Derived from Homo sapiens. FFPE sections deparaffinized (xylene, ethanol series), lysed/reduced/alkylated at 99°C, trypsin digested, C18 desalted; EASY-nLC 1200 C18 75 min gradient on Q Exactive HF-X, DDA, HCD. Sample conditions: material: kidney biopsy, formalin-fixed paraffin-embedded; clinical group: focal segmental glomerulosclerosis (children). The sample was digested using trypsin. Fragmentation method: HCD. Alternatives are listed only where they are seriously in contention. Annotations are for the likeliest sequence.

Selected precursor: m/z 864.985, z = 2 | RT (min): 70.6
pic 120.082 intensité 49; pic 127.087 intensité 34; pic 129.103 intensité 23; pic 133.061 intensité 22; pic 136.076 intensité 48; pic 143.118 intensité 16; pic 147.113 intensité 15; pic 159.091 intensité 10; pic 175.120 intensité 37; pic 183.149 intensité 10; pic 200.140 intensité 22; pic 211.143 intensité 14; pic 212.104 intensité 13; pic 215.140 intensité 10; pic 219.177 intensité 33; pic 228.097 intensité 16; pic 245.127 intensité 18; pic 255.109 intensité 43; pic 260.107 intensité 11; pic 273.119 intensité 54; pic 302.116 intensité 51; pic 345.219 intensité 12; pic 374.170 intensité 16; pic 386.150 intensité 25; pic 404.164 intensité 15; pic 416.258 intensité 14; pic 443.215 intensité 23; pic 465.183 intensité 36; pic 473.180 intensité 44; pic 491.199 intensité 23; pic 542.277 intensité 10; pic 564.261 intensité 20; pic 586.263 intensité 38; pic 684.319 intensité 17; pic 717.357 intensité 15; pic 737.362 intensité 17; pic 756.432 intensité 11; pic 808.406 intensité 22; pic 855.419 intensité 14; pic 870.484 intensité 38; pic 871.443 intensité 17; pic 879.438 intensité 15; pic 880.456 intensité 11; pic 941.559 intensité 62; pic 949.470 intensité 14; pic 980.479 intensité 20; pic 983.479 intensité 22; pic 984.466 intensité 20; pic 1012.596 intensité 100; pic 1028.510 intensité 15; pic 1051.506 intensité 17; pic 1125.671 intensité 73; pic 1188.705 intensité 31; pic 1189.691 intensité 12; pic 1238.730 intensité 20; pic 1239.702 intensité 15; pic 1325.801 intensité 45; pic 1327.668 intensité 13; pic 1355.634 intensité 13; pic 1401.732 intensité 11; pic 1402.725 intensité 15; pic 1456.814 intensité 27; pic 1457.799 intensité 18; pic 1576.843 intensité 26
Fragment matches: 175.120 = y1+ | 245.127 = a2+ | 255.109 = b2-H2O+ | 273.119 = b2+ | 345.219 = y3+ | 386.150 = b3-H2O+ | 404.164 = b3+ | 416.258 = y4+ | 473.180 = b4-H2O+ | 491.199 = b4+ | 586.263 = b5-H2O+ | 717.357 = b6+ | 941.559 = y9+ | 1012.596 = y10+ | 1125.671 = y11+ | 1325.801 = y13+ | 1456.814 = y14+
First choice: [Carbamidomethyl]-NTMSLLAANNLLAGLR [0.70]; else something unlisted [0.30]